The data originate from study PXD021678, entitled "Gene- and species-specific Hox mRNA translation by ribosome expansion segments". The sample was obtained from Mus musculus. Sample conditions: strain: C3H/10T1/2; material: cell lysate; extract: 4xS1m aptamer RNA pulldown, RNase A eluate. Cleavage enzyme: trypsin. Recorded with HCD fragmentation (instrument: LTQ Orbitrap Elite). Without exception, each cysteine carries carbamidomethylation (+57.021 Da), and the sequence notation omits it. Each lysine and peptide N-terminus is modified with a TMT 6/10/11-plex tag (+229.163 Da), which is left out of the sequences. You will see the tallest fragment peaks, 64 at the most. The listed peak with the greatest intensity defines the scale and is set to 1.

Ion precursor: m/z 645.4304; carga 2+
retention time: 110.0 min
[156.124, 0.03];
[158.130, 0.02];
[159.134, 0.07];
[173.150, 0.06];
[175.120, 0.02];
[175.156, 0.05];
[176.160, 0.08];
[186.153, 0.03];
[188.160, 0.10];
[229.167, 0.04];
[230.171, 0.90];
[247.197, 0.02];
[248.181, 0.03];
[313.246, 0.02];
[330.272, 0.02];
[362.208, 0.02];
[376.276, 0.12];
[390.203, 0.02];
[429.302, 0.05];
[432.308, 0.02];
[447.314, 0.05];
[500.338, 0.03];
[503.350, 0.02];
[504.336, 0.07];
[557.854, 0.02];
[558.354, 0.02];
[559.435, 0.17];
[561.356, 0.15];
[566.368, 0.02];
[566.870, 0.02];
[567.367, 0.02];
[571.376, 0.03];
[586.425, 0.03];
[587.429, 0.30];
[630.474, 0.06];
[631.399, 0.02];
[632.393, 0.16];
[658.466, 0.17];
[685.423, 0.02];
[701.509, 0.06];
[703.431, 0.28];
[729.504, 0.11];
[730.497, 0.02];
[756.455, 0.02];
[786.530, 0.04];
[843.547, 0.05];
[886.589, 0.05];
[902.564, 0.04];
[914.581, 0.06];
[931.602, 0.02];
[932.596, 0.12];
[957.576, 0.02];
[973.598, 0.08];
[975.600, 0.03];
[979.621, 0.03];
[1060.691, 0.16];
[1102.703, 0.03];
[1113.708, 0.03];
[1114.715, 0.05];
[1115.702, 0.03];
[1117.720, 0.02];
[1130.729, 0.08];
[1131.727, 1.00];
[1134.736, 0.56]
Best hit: KAAGGAK - firm, 99%
Calculated mass: 1288.8436 Da | Explained intensity: 47% | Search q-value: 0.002 | Protein's organism: Mus musculus | Measured neutral mass: 1288.846 Da | Residues whose order the peaks leave open: none
Ion assignments: intact tag at 230.17 | y1+ at 376.28 | y2-H2O+ at 429.30 | y2+ at 447.31 | y3+ at 504.34 | a1+ at 559.44 | y4+ at 561.36 | b1+ at 587.43 | a2+ at 630.47 | y5+ at 632.39 | b2+ at 658.47 | a3+ at 701.51 | y6+ at 703.43 | b3+ at 729.50 | b4+ at 786.53 | b5+ at 843.55 | a6+ at 886.59 | b6+ at 914.58